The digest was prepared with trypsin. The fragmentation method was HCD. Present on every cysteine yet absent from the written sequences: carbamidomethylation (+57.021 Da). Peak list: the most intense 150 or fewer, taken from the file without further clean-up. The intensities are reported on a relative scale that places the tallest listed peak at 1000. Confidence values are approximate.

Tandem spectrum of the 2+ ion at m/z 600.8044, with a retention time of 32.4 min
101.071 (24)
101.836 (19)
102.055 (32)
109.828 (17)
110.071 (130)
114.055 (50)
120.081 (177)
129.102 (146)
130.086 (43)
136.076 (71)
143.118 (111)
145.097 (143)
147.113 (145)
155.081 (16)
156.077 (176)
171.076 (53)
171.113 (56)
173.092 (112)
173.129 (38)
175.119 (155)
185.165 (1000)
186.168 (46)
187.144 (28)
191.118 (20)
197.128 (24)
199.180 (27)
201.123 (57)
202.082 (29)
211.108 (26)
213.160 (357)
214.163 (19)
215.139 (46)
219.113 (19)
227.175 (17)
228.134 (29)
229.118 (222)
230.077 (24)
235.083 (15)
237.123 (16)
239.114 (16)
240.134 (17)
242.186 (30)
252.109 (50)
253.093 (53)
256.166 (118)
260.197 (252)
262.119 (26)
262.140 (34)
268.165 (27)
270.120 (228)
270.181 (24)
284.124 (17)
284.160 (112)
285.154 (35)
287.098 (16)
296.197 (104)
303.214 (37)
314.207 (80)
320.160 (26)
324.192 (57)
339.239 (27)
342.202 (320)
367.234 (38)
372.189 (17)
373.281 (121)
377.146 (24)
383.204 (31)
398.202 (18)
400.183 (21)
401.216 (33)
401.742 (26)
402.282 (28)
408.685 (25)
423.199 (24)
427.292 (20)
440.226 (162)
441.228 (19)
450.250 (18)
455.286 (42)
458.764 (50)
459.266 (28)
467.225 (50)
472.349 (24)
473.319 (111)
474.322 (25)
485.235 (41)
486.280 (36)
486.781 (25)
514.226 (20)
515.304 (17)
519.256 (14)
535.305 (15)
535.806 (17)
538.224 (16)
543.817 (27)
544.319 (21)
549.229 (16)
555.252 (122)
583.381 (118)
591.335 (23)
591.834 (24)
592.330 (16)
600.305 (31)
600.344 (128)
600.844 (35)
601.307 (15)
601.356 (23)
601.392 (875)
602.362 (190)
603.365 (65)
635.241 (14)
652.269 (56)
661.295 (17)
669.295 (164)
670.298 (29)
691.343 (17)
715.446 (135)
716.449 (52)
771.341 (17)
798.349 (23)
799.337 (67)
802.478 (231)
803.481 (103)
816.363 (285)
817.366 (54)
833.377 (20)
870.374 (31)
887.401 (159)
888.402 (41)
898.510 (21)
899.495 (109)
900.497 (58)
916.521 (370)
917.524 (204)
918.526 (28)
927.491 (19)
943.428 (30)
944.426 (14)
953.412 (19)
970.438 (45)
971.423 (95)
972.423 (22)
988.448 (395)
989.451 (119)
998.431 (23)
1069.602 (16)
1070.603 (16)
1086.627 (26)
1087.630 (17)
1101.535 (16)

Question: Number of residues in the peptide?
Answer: 11 residues long.

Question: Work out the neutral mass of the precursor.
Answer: Result 1199.594 Da; calc: (m/z − 1.00728) × 2.

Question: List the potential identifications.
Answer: VITAFNDGLNH
Assignment confidence: 99%

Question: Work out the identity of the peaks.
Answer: 185.165 (a2); 988.448 (y9); 213.160 (b2); 816.363 (y7); 270.120 (y2); 120.081 (F immonium); 156.077 (y1); 669.295 (y6); 440.226 (y4); 887.401 (y8); 145.097 (int(TA-28)); 110.071 (H immonium); 555.252 (y5); 989.451 (y9 13C); 173.092 (int(TA)); 143.118 (int(GL-28)); 296.197 (b3-18); 971.423 (y9-17); 314.207 (b3); 799.337 (y7-17); 652.269 (y6-17); 171.113 (int(GL)); 817.366 (y7 13C); 253.093 (y2-17); 252.109 (y2-18); 215.139 (int(IT)); 186.168 (a2 13C); 970.438 (y9-18); 888.402 (y8 13C); 367.234 (b4-18); 285.154 (int(GLN)); 383.204 (y3); 870.374 (y8-17); 202.082 (int(ND-28)); 228.134 (int(LN)); 670.298 (y6 13C); 187.144 (int(IT-28)); 320.160 (int(TAF)); 262.119 (int(FN)); 408.685 (y7(2+)); 197.128 (int(IT-18)); 230.077 (int(ND)); 423.199 (y4-17); 377.146 (int(FND)); 798.349 (y7-18); 972.423 (y9-17 13C); 400.183 (int(NDGL)); 191.118 (int(AF-28)); 441.228 (y4 13C); 214.163 (b2 13C); 219.113 (int(AF)); 538.224 (y5-17); 1101.535 (y10); 155.081 (int(TA-18)); 287.098 (int(NDG))

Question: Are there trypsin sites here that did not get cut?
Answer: None present.

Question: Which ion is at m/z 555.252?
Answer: The peak at m/z 555.252 is the ion y5, which here means the last 5 residues (DGLNH), charge 1+.

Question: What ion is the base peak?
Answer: Peak m/z 185.165 -> a2: the first 2 residues (VI), charge 1+, minus CO.